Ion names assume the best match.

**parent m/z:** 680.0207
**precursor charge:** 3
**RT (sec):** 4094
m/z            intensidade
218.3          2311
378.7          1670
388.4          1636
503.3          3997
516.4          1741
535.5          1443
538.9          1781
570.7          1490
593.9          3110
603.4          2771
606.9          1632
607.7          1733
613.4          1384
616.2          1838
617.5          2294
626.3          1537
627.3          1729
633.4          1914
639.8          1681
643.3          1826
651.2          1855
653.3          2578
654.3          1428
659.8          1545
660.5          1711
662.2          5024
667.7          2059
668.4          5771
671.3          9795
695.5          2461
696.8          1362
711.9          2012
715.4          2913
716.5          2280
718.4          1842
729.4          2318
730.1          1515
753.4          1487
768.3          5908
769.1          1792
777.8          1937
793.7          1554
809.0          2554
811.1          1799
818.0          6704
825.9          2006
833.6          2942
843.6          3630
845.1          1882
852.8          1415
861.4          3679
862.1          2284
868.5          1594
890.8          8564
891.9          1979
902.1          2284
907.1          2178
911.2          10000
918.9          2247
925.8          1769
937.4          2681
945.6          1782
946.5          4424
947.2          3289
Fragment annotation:
y2 218.3
y4 388.4
y5 516.4
y6 603.4
b12^2+ 626.3
b14^2+ 718.4
b16^2+ 825.9
b17^2+ 861.4
b18^2+ 911.2
b19^2+ 946.5
y13^2+ or b13^2+ 662.2
Top hit: HFAGSDTLATSYALSQAVAK, probability 90%
Modified residues: none | Elemental formula: C90H140N24O30 | Backbone bonds with an ion: 7 of 19 | Protein: FixA electron transfer protein (fixA, Q1M7V4) | Location: 88-107 | Protein's organism: Rhizobium johnstonii | Residues the ladder does not order: H1-Y12, A13-L14

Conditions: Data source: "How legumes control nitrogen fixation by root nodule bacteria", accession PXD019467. The specimen is from Rhizobium johnstonii 3841. The study compares the proteome of Rhizobium leguminosarum bv. viciae 3841 bacteroids isolated from pea root nodules with free-living cells, to support building a core metabolic model of bacteroid metabolism. Unlabelled bacteroids were mixed with 15N-labelled free-living cells in equal protein amounts (three replicates), separated by SDS-PAGE into gel slices, and each slice was analysed by LC-MS/MS. Cleaved with trypsin. Spectra were recorded on LTQ Orbitrap using CID fragmentation. Low-resolution MS/MS; allow 0.5 m/z on fragment masses.